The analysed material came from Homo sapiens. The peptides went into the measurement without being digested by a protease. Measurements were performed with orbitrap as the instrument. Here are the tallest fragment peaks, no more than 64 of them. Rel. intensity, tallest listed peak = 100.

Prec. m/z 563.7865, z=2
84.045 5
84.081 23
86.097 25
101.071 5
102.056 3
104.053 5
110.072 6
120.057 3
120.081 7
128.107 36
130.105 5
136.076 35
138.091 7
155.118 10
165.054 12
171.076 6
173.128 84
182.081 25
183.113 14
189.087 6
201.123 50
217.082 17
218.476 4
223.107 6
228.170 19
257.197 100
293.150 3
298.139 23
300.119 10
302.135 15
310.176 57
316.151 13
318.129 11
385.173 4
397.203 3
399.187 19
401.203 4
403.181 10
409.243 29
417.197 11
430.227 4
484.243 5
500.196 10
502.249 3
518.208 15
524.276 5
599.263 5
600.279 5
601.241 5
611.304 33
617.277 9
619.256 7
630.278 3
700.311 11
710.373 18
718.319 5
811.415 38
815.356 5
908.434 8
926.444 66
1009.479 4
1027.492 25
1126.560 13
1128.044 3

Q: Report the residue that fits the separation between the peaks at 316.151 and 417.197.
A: It works out to 101.046, which fits threonine (T) (residue mass 101.048).

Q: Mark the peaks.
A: K-NH3 immonium (84.08), Y immonium (136.08), a2 (173.13), y1 (182.08), b2-H2O (183.11), internal TD-CO (189.09), b2 (201.12), internal TD (217.08), internal VK (228.17), y2-NH3 (293.15), b3-H2O (298.14), internal TDT-H2O (300.12), internal VSD (302.14), y2 (310.18), b3 (316.15), internal TDT (318.13), y7-H2O++ (397.20), b4-H2O (399.19), internal VSDV (401.20), internal DTVS (403.18), y3 (409.24), b4 (417.20), internal SDVK (430.23), y4 (524.28), y5 (611.30), b7-H2O (700.31), y6 (710.37), b7 (718.32), y7 (811.42), y8-H2O (908.43), y8 (926.44), y9-H2O (1009.48), y9 (1027.49), parent (1126.56)

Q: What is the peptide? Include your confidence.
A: {"VTDTVSDVKY": "99%"}

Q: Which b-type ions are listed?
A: b2, b3, b4 and b7.

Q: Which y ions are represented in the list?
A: y1, y2, y3, y4, y5, y6, y7, y8 and y9.

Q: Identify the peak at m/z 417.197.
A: m/z 417.197, ion b4, the first 4 residues (VTDT), charge 1+.